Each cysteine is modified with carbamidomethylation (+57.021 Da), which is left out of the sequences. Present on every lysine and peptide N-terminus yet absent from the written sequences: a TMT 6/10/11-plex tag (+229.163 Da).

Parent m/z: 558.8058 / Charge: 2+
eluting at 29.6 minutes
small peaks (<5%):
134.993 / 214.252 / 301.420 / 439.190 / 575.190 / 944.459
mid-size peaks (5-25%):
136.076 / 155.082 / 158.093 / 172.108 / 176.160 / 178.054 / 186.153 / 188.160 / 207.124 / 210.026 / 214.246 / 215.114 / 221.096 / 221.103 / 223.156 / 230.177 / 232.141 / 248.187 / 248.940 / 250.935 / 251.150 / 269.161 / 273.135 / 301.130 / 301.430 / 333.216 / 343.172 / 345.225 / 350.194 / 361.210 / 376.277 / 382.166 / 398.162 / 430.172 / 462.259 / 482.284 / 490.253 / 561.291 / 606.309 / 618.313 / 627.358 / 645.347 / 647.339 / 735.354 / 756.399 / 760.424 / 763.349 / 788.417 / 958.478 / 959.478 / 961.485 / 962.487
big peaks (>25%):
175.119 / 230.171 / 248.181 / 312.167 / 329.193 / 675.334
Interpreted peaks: 175.119 is y1 +R, 232.141 is y2 +G, 329.193 is y3 +P, 627.358 is y7, 756.399 is y8 +E, 361.210 is b1 +M, 490.253 is b2 +E, 561.291 is b3 +A, 618.313 is b4 +G, 675.334 is b5 +G, 788.417 is b6 +I, 158.093 is y1-NH3, 215.114 is y2-NH3, 312.167 is y3-NH3, 333.216 is a1, 462.259 is a2, 647.339 is a5, 760.424 is a6, 230.171 is whole tag
Candidate sequences:
#1 MEAGGIPGR: 0.99
Molecular formula: C44[13C]4H82N13[15N]O14S
Monoisotopic mass: 1115.5960 Da
Mass error: +0.9 ppm
Intensity explained: 51%
Bonds covered: 8 of 8
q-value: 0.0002
Organism: Mus musculus
Residues the ladder does not order: none

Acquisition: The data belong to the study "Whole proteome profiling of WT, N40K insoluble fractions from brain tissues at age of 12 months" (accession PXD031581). The sample was taken from Mus musculus. Experimental condition: run type: fraction series; material: hippocampus; time: 12 months of age; extract: RIPA-insoluble fraction (8 M urea, 2% SDS); tmt mix: wild type and N40K transgenic; fraction: 36. Protease: trypsin. Tandem mass spectra were obtained on Q Exactive HF by means of HCD fragmentation.